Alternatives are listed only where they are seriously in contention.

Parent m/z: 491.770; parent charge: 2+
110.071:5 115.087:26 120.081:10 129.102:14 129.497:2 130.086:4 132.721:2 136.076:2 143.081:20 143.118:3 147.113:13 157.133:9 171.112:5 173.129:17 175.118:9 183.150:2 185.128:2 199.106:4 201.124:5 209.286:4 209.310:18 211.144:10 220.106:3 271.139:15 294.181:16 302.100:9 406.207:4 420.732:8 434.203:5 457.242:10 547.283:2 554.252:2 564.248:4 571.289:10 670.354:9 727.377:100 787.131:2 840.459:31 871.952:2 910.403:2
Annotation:
- 147.113: y1
- 294.181: y2
- 457.242: y3
- 571.289: y4
- 670.354: y5
- 727.377: y6
- 840.459: y7
- 420.732: y7^2
- 143.081: b2
- 129.102: y1-18
- 130.086: y1-17
- 115.087: a2
- 143.118: int. IG-28
- 157.133: int. AI-28
- 171.112: int. IG
- 185.128: int. AI
- 271.139: int. GVN
- 434.203: int. GVNY
- 120.081: F immonium
- 136.076: Y immonium
Peptide matches: {"AAIGVNYFK": "99%"}
Modifications: none | Backbone bonds with an ion: 7 of 8 | Protein match: Tryptophan--tRNA ligase (trpS, A0A3S6QNF2) | Location: 329-337 | Species: Liquorilactobacillus hordei | Order not shown by the fragments: none

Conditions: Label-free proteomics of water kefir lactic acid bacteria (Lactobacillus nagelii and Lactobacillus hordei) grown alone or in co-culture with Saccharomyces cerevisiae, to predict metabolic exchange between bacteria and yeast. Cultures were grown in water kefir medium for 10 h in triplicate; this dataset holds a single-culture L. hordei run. For digestion, trypsin was used. Instrument: Q Exactive HF; fragmentation: HCD.